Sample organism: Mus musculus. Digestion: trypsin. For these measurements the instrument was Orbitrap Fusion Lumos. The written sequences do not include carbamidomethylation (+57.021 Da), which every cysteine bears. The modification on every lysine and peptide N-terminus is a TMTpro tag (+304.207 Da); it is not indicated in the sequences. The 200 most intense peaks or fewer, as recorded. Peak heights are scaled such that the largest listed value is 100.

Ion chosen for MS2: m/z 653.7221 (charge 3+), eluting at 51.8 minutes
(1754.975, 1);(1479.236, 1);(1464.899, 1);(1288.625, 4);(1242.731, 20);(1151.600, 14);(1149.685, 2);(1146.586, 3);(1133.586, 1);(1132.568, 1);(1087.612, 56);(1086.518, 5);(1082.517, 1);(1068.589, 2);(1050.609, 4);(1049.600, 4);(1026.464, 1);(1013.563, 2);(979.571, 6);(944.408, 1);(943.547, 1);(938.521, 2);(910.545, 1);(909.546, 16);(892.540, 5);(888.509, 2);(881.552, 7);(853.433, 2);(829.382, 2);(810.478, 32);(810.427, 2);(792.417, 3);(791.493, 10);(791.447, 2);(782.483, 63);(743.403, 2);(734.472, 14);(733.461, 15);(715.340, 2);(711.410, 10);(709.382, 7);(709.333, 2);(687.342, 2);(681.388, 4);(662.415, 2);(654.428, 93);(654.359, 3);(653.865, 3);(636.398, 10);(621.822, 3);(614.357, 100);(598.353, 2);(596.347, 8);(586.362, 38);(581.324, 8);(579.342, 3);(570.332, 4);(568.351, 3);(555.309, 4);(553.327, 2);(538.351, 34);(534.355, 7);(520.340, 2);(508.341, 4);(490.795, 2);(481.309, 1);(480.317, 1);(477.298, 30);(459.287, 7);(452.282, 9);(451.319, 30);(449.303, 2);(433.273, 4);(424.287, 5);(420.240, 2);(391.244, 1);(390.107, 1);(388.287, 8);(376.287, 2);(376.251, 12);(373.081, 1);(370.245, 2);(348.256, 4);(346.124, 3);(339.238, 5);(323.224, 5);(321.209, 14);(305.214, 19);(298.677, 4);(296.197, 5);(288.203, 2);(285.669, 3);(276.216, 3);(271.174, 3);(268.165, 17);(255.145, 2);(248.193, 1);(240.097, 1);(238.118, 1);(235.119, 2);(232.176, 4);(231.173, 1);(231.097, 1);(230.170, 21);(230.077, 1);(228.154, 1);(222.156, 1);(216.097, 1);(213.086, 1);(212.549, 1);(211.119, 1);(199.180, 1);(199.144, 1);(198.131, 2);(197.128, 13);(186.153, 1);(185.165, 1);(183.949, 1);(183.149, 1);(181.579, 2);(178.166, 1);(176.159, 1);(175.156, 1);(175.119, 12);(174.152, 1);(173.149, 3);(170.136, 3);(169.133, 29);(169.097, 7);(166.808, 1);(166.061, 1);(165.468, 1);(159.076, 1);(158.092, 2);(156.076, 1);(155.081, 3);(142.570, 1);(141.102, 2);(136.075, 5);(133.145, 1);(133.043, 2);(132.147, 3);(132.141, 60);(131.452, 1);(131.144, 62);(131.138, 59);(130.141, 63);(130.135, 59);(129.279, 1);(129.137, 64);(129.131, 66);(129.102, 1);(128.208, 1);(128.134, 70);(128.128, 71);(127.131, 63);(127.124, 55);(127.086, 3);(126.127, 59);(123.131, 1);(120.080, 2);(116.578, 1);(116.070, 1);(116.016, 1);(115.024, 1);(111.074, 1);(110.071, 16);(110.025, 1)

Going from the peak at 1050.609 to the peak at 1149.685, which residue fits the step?
The distance between the peaks is 99.076, which fits the residue mass of valine (V), 99.068.

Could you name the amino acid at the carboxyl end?
K (lysine).

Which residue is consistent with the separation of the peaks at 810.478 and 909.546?
Gap 99.068: valine (V), residue mass 99.068.

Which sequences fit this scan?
{"ATHPVVASTGPVSK": 0.99}

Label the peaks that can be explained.
m/z 110.07: imm(H)
m/z 111.07: imm(H)+i
m/z 126.13: reporter ion
m/z 127.09: internal GP-28
m/z 127.12: reporter ion
m/z 127.13: reporter ion
m/z 128.13: reporter ion
m/z 128.13: reporter ion
m/z 129.13: reporter ion
m/z 129.14: reporter ion
m/z 130.14: reporter ion
m/z 130.14: reporter ion
m/z 131.14: reporter ion
m/z 131.14: reporter ion
m/z 132.14: reporter ion
m/z 132.15: reporter ion
m/z 133.15: reporter ion
m/z 155.08: internal GP
m/z 159.08: internal AS
m/z 169.13: internal PV-28
m/z 170.14: internal PV-28+i
m/z 197.13: internal PV
m/z 198.13: internal PV+i
m/z 199.14: internal VV
m/z 235.12: internal HP
m/z 296.20: internal PVV
m/z 298.68: b3-18(2+)
m/z 305.21: intact tag
m/z 348.26: a1
m/z 376.25: b1
m/z 449.30: a2
m/z 451.32: y1
m/z 459.29: b2-18
m/z 477.30: b2
m/z 490.80: b7(2+)
m/z 520.34: y2-18
m/z 538.35: y2
m/z 555.31: internal PVVAST
m/z 586.36: a3
m/z 596.35: b3-18
m/z 614.36: b3
m/z 711.41: b4
m/z 782.48: a5
m/z 791.49: y5
m/z 810.48: b5
m/z 881.55: a6
m/z 892.54: y6
m/z 909.55: b6
m/z 910.55: b6+i
m/z 979.57: y7
m/z 1049.60: b8-18
m/z 1050.61: y8
m/z 1149.69: y9

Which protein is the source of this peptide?
Ubiquitin carboxyl-terminal hydrolase 36 (Usp36, B1AQJ2), residues 720 to 733.